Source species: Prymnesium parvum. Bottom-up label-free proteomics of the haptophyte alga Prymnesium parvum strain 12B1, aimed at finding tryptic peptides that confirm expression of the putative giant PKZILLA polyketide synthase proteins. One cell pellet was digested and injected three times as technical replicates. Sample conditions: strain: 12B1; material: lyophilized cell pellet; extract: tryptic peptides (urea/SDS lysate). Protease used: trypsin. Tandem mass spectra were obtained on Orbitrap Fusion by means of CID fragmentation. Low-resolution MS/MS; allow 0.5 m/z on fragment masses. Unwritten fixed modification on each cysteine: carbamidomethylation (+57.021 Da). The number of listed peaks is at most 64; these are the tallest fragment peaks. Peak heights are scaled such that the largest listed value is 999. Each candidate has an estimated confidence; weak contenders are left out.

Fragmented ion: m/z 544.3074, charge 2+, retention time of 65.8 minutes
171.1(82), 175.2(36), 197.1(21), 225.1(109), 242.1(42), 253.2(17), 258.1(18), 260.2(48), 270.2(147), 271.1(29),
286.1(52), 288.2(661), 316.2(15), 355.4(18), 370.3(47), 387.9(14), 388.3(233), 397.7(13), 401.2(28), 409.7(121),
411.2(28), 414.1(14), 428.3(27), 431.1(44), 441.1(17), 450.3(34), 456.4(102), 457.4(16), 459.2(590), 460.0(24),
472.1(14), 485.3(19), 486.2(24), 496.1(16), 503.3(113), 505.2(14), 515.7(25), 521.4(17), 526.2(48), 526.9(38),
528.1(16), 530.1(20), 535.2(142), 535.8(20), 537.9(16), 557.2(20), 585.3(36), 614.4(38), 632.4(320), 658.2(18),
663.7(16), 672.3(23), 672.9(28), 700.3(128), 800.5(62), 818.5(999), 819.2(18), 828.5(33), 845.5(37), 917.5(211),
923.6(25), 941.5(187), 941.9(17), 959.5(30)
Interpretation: GLVWEDKLK - 99%
Modified residues: none; Calculated mass: 1086.6073 Da; Share of listed intensity explained: 67%; Bond coverage: 7 of 8; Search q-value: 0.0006; Neutral mass: 1086.600 Da; Residues whose order the peaks leave open: G1-L2
Fragment assignments:
| m/z | ion |
|---|---|
| 260.2 | y_2 |
| 388.3 | y_3 |
| 503.3 | y_4 |
| 632.4 | y_5 |
| 818.5 | y_6 |
| 409.7 | y_6(2+) |
| 917.5 | y_7 |
| 459.2 | y_7(2+) |
| 171.1 | b_2 |
| 270.2 | b_3 |
| 456.4 | b_4 |
| 585.3 | b_5 |
| 700.3 | b_6 |
| 828.5 | b_7 |
| 941.5 | b_8 |
| 370.3 | y_3-18 |
| 614.4 | y_5-18 |
| 923.6 | b_8-18 |
| 428.3 | a_4 |
| 535.2 | precursor-18(2+) |
| 457.4 | b_4 isotope |